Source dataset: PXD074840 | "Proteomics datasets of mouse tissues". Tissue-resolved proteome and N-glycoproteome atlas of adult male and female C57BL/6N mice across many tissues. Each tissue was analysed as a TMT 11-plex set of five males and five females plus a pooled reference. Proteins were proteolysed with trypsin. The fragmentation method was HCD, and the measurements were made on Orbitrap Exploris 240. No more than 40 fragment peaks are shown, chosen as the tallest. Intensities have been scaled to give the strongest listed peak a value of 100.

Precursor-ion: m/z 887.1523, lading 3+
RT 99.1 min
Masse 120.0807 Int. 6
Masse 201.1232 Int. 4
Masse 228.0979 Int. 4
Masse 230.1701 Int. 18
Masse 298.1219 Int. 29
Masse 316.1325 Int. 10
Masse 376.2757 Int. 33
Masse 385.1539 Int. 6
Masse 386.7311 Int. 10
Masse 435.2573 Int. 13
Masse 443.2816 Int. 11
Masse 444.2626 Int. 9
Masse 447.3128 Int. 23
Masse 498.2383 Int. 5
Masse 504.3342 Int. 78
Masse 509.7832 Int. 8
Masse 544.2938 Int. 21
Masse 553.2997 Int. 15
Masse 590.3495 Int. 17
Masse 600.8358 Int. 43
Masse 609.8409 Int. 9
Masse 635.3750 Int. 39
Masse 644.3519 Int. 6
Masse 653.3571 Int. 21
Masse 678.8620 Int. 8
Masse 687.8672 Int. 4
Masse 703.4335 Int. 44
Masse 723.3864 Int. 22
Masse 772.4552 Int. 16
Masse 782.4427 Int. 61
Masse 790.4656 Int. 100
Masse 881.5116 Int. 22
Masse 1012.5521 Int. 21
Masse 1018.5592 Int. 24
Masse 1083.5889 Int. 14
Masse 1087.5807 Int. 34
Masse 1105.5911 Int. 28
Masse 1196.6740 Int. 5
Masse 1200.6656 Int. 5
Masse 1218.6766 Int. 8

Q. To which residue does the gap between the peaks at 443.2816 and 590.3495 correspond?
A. The gap comes to 147.0679. The residue that fits is phenylalanine (F), residue mass 147.0684.

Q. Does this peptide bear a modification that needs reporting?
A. Yes. What should be reported: a TMT 6/10/11-plex tag on the N-terminus and a TMT 6/10/11-plex tag on K21.

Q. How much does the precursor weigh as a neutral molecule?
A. 2658.435 Da, where the mass equals 3 times (m/z − 1.00728).

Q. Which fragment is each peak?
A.
790.47	b(5)
504.33	y(3)
782.44	y(5)
703.43	b(4)
635.38	y(4)
1087.58	b(8)-H2O
376.28	y(1)
298.12	internal-SPM-H2O
1105.59	b(8)
1018.56	b(7)
447.31	y(2)
881.51	y(6)
1012.55	y(7)
230.17	cleaved tag
590.35	b(3)
772.46	b(5)-H2O
1083.59	y(8)
443.28	b(2)
316.13	internal-SPM
1218.68	b(9)
120.08	Imm-F
1200.67	b(9)-H2O
1196.67	y(9)
201.12	internal-LS

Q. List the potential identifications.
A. [TMT6plex]-NVFLSPMSISSALAMVFMGAK[TMT6plex] - 0.99

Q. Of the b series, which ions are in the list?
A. b2, b3, b4, b5, b7, b8 and b9.

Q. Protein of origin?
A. Serpin B6 (Serpinb6, Q60854), residues 26 to 46 (shared; other genes: 1).

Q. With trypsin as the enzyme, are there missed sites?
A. No, none.